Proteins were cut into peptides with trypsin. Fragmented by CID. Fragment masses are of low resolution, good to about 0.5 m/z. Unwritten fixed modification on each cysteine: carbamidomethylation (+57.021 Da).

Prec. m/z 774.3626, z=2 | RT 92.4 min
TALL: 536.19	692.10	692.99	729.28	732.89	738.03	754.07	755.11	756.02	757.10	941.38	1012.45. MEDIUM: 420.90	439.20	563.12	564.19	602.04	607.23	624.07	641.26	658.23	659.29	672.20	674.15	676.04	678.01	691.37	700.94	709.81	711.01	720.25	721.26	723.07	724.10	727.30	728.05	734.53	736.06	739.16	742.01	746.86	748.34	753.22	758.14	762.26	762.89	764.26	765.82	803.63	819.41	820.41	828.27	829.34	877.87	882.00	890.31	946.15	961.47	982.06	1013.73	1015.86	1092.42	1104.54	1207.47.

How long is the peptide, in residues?
Length: 14 residues.

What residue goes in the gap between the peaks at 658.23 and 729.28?
For a gap of 71.05, the match is alanine (A), with residue mass 71.04.

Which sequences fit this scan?
(+42.01)-ANIDMAAVLADMDR
Certainty: confident

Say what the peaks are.
y4 (536.19), y5 (607.23), y6 (720.25), y7 (819.41), y8 (890.31), y9 (961.47), y10 (1092.42), y11 (1207.47), b6 (658.23), b7 (729.28), b8 (828.27), b9 (941.38), b10 (1012.45), b4-17 (439.20), b6-17 (641.26), y7 13C (820.41), b8 13C (829.34)

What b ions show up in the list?
b6, b7, b8, b9 and b10.

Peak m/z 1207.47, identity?
Identity of m/z 1207.47: y11 - the last 11 residues (DMAAVLADMDR), charge 1+.

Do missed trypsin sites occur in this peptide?
None present.

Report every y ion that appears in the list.
y4, y5, y6, y7, y8, y9, y10 and y11.